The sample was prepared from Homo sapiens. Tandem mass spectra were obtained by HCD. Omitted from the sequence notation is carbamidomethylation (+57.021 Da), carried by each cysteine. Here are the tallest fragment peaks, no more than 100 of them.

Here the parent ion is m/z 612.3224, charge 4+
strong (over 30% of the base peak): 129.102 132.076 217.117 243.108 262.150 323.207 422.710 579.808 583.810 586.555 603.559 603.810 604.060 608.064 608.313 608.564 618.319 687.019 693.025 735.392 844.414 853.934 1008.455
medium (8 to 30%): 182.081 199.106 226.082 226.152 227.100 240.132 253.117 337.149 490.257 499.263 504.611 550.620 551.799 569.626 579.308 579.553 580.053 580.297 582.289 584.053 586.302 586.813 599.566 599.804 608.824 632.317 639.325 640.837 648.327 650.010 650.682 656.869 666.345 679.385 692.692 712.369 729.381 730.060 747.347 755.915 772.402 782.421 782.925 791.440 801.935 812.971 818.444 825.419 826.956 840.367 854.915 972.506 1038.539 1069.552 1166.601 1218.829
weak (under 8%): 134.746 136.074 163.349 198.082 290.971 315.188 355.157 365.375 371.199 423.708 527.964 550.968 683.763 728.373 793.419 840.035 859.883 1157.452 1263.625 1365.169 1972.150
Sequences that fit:
1. NQKQLQGPEKEPPKPEQVESR (almost certain)
Formula: C104H172N32O36
Mass error: -0.3 ppm
Matched intensity: 52%
Cleavages seen: 14 of 20
From protein: Perilipin-3 (PLIN3, O60664)
Residues: 305-325
Organism: Homo sapiens
Neutral mass: 2445.260 Da
Order taken from the database: N1-Q2, L5-Q6, P8-E9, P15-E16, V18-E19, S20-R21
Annotation: 226.082 b2-NH3, 243.108 b2, 262.150 y2, 323.207 internal PPK, 371.199 b3, 422.710 y7^2+, 490.257 y4, 499.263 b4, 550.620 y14^3+, 551.799 y19^4+, 569.626 y15^3+, 583.810 y10^2+, 608.064 precursor-NH3^4+, 608.313 precursor-NH3^4+ M+1, 608.564 precursor-NH3^4+ M+2, 618.319 y5, 632.317 b11-NH3^2+, 639.325 y11-H2O^2+, 640.837 b11^2+, 648.327 y11^2+, 650.010 y17^3+, 692.692 y18^3+, 693.025 y18^3+ M+1, 712.369 y12^2+, 729.381 b13-NH3^2+, 735.392 y19^3+, 793.419 b14-NH3^2+, 801.935 b14^2+, 825.419 y14^2+, 844.414 y7, 853.934 y15^2+, 972.506 y8, 1038.539 y18^2+, 1069.552 y9, 1166.601 y10, 1263.625 b11-NH3